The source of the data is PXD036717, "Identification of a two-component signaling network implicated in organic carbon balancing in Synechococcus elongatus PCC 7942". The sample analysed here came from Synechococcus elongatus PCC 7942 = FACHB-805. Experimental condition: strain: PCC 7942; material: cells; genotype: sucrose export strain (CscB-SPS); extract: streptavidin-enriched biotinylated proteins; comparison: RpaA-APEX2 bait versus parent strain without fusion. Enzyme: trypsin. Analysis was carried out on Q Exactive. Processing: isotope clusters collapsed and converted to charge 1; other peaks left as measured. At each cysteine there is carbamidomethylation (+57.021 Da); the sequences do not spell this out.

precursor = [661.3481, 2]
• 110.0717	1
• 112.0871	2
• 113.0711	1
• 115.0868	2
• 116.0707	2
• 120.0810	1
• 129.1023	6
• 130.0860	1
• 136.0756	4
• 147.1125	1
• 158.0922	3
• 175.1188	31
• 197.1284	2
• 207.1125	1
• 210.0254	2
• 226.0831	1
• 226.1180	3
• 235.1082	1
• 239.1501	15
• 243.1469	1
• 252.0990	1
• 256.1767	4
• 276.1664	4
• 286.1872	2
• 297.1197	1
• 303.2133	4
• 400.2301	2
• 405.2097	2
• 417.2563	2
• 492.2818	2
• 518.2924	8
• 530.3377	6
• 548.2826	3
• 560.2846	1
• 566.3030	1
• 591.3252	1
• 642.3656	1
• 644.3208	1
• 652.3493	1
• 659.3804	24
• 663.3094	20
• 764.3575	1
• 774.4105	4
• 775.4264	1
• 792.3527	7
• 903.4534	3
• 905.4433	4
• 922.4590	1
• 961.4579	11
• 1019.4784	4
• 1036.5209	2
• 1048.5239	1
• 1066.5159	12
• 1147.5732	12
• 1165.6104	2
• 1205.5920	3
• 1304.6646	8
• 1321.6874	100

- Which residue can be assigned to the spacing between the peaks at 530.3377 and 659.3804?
  The difference is 129.0427, which corresponds to glutamate (E), residue mass 129.0426.

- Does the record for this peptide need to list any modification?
  None to report.

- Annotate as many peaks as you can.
  175.12 = y1 +R | 303.21 = y2 +K | 417.26 = y3 +N | 530.34 = y4 +I | 659.38 = y5 +E | 774.41 = y6 +D | 903.45 = y7 +E | 1066.52 = y8 +Y | 256.18 = b2 +VR | 548.28 = b4 +YE | 663.31 = b5 +D | 792.35 = b6 +E | 905.44 = b7 +I | 1019.48 = b8 +N | 1147.57 = b9 +K | 158.09 = y1-NH3 | 286.19 = y2-NH3 | 400.23 = y3-NH3 | 1205.59 = y9-NH3 | 239.15 = b2-NH3 | 764.36 = a6 | 1321.69 = p | 243.15 = int(NK) | 112.09 = immonium R-NH3 | 136.08 = immonium Y

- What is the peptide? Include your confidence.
  VRYEDEINKR (near certain, 99%)

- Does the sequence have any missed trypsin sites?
  The missed-cleavage count is 2, with no cut after R2 and K9.

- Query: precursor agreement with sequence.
  The deviation from the calculated m/z of 661.3466 is +2.3 ppm.